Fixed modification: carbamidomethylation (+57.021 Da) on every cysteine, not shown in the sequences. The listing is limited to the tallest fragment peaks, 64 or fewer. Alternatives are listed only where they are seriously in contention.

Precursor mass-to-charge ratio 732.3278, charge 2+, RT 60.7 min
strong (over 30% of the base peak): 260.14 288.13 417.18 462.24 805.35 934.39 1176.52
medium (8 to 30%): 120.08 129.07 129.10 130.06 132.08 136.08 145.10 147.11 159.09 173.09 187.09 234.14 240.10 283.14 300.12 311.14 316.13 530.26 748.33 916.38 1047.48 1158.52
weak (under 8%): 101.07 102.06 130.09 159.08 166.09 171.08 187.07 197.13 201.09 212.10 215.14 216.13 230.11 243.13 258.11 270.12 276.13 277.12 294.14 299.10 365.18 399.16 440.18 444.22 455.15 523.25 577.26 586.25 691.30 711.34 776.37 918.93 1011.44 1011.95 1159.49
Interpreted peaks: 147.11 is y1, 234.14 is y2, 365.18 is y3, 462.24 is y4, 577.26 is y5, 691.30 is y6, 748.33 is y7, 805.35 is y8, 934.39 is y9, 1047.48 is y10, 1176.52 is y11, 288.13 is b2, 417.18 is b3, 530.26 is b4, 129.10 is y1-H2O, 130.09 is y1-NH3, 216.13 is y2-H2O, 444.22 is y4-H2O, 916.38 is y9-H2O, 1158.52 is y11-H2O, 1159.49 is y11-NH3, 270.12 is b2-H2O, 399.16 is b3-H2O, 260.14 is a2, 159.08 is int EG-CO, 187.07 is int EG, 215.14 is int EL-CO, 243.13 is int EL, 316.13 is int PMS, 102.06 is immonium E, 159.09 is immonium W
Likeliest peptide: TWELEGGNDPMSK
Assignment confidence: very high, 99%
Formula: C62H94N16O23S | Monoisotopic mass: 1462.6398 Da | Mass error: +0.8 ppm | Intensity explained: 72% | Bonds covered: 11 of 12 | Protein match: Nucleolar protein 8 (NOL8, Q76FK4) | Position in protein: 192-204 | Precursor neutral mass: 1462.641 Da | Residues whose order the peaks leave open: T1-W2

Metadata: Sample organism: Homo sapiens. Recorded for this sample: strain: K562; treatment: none (nuclear proteome); extract: nuclear extract, FASP digest; method: label-free, SAX fractionation; fraction: SAX pH 3. Precursor fragmentation: HCD.